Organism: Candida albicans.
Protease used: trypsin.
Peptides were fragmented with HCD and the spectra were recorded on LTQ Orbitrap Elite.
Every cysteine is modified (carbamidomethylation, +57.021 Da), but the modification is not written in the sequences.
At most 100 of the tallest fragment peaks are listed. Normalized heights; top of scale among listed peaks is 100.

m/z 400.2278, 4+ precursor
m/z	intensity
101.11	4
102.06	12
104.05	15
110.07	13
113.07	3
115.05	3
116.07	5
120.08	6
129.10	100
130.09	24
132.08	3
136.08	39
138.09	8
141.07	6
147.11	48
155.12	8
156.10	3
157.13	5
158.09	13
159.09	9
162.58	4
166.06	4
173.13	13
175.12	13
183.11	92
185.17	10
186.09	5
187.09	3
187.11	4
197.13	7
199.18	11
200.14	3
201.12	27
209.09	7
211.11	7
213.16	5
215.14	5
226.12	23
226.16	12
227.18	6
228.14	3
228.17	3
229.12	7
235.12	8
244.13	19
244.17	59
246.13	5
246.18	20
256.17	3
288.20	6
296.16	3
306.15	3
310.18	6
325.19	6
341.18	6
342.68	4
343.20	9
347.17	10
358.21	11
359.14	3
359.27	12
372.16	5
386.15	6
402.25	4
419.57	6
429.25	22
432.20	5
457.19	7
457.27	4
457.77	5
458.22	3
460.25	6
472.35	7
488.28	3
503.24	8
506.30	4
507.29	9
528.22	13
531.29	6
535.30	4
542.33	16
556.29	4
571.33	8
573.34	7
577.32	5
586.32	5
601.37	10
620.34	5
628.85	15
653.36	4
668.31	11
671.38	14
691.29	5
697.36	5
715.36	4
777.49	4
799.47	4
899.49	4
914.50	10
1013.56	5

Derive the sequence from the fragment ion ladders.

The neutral mass calculated from the precursor m/z 400.2278 and charge 4+ is 1596.882 Da.

Start at 19.018 (water plus a proton) and follow the y series from the C-terminus:
y1 147.11: +128.09 = K
y2 244.17: +97.06 = P
y3 358.21: +114.04 = N
y4 429.25: +71.04 = A
y5 542.33: +113.08 = L/I
y6 671.38: +129.05 = E
y7 799.47: +128.09 = K
y8 914.50: +115.03 = D
y9 1013.56: +99.06 = V
Last y ion to whole peptide (MH+): 584.33 = unidentified residues

What the steps support is <584.33>VDKELANPK; they leave the rest open. Any L could be I.

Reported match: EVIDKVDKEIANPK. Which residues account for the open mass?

Gap 584.33 -> EVIDK (584.317)
Total: 1596.872 Da calculated, 1596.882 Da from the precursor.

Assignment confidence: confident, 99%
Fragment assignments: 101.11 = Imm-K, 102.06 = a1, 129.10 = y1-H2O, 130.09 = y1-NH3, 147.11 = y1, 201.12 = a2, 211.11 = b2-H2O, 226.16 = y2-H2O, 229.12 = b2, 244.17 = y2, 341.18 = y3-NH3, 343.20 = y12++++, 358.21 = y3, 419.57 = y11+++, 429.25 = y4, 507.29 = y9++, 542.33 = y5, 571.33 = y10++, 620.34 = y11-NH3++, 628.85 = y11++, 671.38 = y6, 799.47 = y7, 914.50 = y8, 1013.56 = y9